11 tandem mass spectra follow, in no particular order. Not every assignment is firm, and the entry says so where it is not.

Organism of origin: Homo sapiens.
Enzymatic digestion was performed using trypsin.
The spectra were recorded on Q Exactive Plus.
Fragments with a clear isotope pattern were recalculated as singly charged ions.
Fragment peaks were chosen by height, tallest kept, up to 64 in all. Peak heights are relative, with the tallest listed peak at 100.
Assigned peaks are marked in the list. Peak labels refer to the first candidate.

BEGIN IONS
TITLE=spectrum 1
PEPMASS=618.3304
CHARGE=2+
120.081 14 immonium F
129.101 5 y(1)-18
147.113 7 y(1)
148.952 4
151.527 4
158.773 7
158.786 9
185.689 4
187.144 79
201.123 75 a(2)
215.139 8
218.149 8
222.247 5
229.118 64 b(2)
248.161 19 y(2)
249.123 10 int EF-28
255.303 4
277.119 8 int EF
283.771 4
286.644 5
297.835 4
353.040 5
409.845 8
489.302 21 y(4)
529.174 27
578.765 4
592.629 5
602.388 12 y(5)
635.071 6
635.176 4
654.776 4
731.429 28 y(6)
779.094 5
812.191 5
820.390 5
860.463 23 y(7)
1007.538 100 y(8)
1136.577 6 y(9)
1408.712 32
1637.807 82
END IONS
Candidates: {"VEFEELLQTK": 0.99}
Modifications: none; Formula: C56H90N12O19; Mass error: +1.4 ppm; Bonds covered: 8 of 9; Residues the ladder does not order: L7-Q8

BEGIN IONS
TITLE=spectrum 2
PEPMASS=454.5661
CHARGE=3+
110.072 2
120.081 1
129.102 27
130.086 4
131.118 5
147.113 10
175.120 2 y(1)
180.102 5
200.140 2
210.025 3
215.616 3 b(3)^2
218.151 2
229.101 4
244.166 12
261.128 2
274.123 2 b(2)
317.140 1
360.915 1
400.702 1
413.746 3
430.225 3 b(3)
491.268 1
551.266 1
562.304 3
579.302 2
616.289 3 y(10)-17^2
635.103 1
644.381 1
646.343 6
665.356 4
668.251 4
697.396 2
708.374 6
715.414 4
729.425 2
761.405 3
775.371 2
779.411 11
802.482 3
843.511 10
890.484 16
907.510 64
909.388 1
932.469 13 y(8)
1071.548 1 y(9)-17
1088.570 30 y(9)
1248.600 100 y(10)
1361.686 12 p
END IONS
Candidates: {"IC(+57.02)REDLTDAIR": 0.75, "anything else": 0.25}

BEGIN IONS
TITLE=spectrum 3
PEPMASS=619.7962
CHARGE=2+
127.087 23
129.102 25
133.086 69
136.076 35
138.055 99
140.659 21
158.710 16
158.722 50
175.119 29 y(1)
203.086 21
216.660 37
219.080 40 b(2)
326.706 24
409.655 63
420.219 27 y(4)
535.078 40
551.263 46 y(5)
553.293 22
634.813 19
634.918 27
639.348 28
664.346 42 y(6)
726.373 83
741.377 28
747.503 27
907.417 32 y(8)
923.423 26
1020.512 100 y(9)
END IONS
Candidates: {"AM(+15.99)LDQLMGTSR": 0.99}
Modifications: oxidation on M2; Formula: C49H87N15O18S2; Mass error: -1.3 ppm; Bonds covered: 6 of 10; Residues the ladder does not order: A1-M2, D4-Q5, G8-S10

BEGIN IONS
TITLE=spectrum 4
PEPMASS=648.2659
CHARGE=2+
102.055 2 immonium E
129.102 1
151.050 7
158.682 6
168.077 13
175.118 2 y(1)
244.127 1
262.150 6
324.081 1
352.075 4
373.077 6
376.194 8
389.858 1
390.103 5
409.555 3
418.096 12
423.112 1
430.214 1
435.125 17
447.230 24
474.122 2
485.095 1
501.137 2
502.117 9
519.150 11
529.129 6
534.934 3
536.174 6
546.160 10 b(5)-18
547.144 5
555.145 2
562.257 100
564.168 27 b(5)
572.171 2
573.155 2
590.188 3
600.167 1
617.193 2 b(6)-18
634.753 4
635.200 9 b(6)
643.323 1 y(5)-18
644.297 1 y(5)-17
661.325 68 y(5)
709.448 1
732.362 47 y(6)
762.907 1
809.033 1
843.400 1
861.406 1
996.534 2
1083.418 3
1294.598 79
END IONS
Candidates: {"GDEM(+15.99)DAM(+15.99)IPER": 0.85, "anything else": 0.15}
Modifications: oxidation on M4 and oxidation on M7; Formula: C50H82N14O22S2; Mass error: +0.2 ppm; Bonds covered: 3 of 10; Residues the ladder does not order: G1-D5, M7-E10

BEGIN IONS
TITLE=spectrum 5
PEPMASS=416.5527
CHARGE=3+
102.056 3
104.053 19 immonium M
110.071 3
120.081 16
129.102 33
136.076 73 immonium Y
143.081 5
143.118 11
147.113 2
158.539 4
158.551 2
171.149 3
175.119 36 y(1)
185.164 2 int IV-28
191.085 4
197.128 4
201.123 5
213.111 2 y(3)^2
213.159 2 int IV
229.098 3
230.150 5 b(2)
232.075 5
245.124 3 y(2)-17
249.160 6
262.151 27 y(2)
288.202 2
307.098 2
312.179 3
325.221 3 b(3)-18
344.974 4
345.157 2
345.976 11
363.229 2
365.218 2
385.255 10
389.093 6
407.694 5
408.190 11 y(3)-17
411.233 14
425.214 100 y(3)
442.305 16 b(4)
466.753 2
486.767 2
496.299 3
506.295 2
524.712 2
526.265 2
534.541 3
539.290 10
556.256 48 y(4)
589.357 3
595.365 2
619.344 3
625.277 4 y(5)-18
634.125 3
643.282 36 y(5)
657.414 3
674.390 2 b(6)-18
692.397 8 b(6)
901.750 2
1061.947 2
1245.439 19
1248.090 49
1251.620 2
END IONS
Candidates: {"TKIVYSMYSR": 0.99}
Modifications: none; Formula: C56H90N14O16S; Mass error: -1.4 ppm; Bonds covered: 7 of 9; Residues the ladder does not order: T1-K2, I3-V4

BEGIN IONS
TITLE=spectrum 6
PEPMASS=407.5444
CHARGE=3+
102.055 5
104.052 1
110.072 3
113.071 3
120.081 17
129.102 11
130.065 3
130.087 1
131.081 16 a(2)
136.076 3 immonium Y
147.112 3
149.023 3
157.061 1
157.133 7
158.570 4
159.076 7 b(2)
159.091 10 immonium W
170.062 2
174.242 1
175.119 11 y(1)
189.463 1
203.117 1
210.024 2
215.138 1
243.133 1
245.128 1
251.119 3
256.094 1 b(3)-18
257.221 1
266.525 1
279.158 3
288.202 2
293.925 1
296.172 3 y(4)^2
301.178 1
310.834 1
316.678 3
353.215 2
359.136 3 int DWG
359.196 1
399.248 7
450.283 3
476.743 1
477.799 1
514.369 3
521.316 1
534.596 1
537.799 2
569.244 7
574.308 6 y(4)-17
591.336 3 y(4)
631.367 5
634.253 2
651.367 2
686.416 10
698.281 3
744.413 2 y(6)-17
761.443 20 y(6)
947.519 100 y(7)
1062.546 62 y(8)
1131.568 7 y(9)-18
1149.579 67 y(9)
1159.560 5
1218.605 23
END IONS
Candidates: {"ASDWGLPYRR": 0.99}
Modifications: none; Formula: C55H81N17O15; Mass error: +1.3 ppm; Bonds covered: 6 of 9; Residues the ladder does not order: G5-L6, P7-R9

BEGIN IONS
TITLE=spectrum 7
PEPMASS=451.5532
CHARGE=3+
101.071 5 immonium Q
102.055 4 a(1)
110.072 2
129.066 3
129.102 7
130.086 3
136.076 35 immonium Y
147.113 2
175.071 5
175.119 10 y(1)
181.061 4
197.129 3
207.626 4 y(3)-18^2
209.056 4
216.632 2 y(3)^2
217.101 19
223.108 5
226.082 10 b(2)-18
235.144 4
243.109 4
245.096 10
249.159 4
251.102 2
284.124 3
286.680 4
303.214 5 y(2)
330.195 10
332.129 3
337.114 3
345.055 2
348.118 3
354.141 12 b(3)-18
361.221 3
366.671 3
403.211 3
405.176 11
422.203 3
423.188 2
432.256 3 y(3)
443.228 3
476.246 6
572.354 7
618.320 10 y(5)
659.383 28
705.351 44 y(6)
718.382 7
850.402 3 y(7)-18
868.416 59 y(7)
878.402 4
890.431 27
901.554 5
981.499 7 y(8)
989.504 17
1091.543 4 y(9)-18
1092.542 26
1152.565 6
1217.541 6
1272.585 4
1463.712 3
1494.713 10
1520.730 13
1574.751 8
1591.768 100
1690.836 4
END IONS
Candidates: {"ENQIYSADEKR": 0.99}
Modifications: none; Formula: C56H89N17O22; Mass error: +0.7 ppm; Bonds covered: 7 of 10; Residues the ladder does not order: E1-Q3, A7-D8

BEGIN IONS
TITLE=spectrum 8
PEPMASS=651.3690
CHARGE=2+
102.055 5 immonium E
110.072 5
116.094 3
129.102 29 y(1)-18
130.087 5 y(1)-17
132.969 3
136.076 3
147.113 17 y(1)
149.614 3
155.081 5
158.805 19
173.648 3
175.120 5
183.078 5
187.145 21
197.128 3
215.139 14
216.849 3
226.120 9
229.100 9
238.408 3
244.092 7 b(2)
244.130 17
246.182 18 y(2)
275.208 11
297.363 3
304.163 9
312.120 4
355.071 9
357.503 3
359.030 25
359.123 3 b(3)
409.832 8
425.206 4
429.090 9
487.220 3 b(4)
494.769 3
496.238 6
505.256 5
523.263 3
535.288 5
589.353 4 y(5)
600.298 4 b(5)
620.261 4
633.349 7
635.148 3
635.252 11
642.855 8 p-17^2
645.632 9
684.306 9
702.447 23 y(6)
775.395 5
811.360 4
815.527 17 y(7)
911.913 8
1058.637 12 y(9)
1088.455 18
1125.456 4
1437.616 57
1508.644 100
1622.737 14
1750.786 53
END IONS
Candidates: {"NEDKILTIEVK": 0.99}
Modifications: none; Formula: C57H100N14O20; Mass error: -0.3 ppm; Bonds covered: 7 of 10; Residues the ladder does not order: N1-E2, T7-E9

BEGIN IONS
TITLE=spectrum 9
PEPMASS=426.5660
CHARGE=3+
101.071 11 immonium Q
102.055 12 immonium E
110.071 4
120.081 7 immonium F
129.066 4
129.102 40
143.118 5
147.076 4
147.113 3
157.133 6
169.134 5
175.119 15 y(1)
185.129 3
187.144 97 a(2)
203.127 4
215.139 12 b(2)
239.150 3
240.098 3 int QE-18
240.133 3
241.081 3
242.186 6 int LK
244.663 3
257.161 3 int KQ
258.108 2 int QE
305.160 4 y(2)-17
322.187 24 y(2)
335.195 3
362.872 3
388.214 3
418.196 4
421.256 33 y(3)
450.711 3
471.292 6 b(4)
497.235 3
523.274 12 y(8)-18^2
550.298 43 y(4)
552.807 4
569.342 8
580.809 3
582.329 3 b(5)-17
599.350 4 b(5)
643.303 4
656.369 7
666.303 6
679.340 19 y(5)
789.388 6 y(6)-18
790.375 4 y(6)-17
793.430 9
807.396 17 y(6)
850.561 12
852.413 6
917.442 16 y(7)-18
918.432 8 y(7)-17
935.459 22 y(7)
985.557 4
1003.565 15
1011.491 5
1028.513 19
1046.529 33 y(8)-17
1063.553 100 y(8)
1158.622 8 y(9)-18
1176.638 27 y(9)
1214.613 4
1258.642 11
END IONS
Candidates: {"TLKQQEEVFR": 0.99}
Modifications: none; Formula: C56H92N16O18; Mass error: -1.1 ppm; Bonds covered: 9 of 9; Residues the ladder does not order: none

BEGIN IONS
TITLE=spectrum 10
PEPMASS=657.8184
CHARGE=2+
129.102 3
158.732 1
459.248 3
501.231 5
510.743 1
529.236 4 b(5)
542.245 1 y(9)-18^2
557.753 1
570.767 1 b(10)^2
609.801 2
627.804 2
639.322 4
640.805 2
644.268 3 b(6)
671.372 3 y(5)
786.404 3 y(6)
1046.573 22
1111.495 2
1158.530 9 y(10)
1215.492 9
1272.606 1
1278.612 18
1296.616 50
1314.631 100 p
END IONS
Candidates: {"RGAEDDRGPWR": 0.90}
Modifications: none; Formula: C54H83N21O18; Mass error: -0.2 ppm; Bonds covered: 4 of 10; Residues the ladder does not order: G2-D5, R7-W10

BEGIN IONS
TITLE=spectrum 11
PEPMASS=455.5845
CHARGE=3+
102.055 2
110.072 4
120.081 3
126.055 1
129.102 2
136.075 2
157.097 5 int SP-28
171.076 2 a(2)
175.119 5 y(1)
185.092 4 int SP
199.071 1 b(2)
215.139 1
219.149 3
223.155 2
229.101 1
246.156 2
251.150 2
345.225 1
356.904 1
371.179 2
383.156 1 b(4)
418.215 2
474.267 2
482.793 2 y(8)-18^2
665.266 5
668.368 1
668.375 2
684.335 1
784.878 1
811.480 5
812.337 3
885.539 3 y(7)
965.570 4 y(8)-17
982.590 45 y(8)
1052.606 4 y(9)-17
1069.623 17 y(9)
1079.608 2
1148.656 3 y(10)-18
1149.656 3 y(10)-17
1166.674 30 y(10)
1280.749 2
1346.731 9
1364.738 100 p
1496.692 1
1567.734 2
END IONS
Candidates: {"(-17.03)-QSPSPSTRPIRR": 0.90}
Modifications: cyclisation to pyroglutamate on the N-terminus; Formula: C57H97N21O18; Mass error: -0.3 ppm; Bonds covered: 5 of 11; Residues the ladder does not order: Q1-S2, S6-R11